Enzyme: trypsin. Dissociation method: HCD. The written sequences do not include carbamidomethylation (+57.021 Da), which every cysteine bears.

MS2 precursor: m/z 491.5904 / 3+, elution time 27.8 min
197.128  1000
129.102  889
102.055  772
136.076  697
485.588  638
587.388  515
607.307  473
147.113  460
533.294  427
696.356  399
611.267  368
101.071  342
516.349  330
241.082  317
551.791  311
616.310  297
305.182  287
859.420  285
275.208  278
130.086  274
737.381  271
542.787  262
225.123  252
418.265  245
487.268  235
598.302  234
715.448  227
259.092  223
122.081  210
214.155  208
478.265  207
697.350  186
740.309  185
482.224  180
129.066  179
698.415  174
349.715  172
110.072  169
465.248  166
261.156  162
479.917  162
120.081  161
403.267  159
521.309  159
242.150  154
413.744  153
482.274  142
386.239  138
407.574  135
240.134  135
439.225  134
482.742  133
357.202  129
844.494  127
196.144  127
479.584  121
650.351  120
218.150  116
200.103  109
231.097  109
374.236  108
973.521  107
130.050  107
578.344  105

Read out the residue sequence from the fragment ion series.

The precursor ion (m/z 491.5904, charge 3+) has a neutral mass of 1471.749 Da.

Reading the y ions from the C-terminus, with water plus a proton (19.018) as the start:
y1 147.113: +128.095 = K
y2 275.208: +128.095 = K
y3 403.267: +128.059 = Q
y4 516.349: +113.082 = L/I
y5 587.388: +71.039 = A
y6 715.448: +128.060 = Q
y7 844.494: +129.046 = a mass that would fit E
y8 973.521: +129.027 = E
Remaining mass between the last y ion and MH+: 499.24 = a stretch that the mass alone does not identify

These steps get as far as [gap 499.24]E[gap 129.046]QALQKK, leaving the gaps open. Each L may be isoleucine.

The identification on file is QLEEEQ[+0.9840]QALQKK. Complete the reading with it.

The gap of 499.24 is QLEE, calculated 499.228.
The gap of 129.046 is Q[+0.9840], calculated 129.043.
Peptide mass: 1471.752 Da (calculated).

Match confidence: 0.98
Labelled peaks:
a1 101.071
immonium E 102.055
y1-H2O 129.102
y1-NH3 130.086
y1 147.113
int(QA) 200.103
a2 214.155
b2-NH3 225.123
int(EE-CO) 231.097
int(EE-H2O) 241.082
b2 242.150
int(EE) 259.092
y2 275.208
y6-NH3++ 349.715
y3-NH3 386.239
y3 403.267
y8-H2O++ 478.265
b4-H2O 482.224
prec-H2O+++ 485.588
y8++ 487.268
y4 516.349
y9-H2O++ 542.787
y9++ 551.791
y5 587.388
y10-H2O++ 607.307
b5-H2O 611.267
y10++ 616.310
y6-NH3 698.415
y6 715.448
b6-H2O 740.309
y7 844.494
y8 973.521